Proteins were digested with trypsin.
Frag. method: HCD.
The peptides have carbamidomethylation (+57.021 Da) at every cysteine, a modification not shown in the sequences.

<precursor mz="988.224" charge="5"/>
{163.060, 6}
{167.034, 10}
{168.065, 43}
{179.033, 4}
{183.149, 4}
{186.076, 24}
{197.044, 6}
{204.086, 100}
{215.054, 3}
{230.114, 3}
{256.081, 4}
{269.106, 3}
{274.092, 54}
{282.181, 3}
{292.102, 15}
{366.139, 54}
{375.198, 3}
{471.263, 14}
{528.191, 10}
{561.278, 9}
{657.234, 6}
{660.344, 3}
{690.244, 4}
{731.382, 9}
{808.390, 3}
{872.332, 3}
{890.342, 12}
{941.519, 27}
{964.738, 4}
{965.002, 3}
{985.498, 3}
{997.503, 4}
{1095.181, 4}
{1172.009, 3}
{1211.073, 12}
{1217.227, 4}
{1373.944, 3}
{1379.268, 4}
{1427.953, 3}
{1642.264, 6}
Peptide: unknown